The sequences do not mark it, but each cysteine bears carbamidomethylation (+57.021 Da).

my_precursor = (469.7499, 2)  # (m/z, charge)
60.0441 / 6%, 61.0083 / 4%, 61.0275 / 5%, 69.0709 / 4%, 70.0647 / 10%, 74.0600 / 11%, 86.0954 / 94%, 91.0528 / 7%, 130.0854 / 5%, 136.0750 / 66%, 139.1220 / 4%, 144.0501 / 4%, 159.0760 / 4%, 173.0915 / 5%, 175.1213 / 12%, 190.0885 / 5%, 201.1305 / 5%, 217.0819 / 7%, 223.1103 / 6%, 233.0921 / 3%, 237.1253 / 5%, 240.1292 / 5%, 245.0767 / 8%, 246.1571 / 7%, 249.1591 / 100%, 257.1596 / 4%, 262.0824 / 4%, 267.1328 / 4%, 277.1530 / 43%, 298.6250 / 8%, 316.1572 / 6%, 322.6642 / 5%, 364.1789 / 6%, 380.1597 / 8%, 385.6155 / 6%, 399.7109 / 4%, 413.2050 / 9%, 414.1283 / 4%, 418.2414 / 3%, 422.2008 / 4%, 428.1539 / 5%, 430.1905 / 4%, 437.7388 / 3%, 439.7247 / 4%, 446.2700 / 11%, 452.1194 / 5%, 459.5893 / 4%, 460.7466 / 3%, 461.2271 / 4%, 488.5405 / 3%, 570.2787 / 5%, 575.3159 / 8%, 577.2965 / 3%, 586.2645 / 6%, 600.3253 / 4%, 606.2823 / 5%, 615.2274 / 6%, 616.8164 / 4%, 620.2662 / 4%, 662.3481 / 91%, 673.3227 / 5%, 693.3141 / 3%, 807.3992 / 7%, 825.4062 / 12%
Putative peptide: LYSESLAR
Posterior probability: 0.99
Modifications: none; Monoisotopic mass: 937.4869 Da; Error: -1.8 ppm; Backbone bonds with an ion: 6 of 7; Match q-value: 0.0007; Precursor neutral mass: 937.485 Da
Explained peaks:
- immonium S, 60.0441
- immonium L/I, 86.0954
- immonium Y, 136.0750
- y1, 175.1213
- int(SE), 217.0819
- y2, 246.1571
- a2, 249.1591
- b2, 277.1530
- y7(2+), 413.2050
- y4, 446.2700
- p-H2O(2+), 460.7466
- y5, 575.3159
- y6, 662.3481
- y7-H2O, 807.3992
- y7, 825.4062

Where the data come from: Sampled organism(s): Homo sapiens. Experimental condition: material: kidney explant tissue (formalin-fixed paraffin-embedded); clinical group: non-diabetic control. The protease here was trypsin. Instrument and fragmentation method: 6550 iFunnel Q-TOF LC/MS, CID.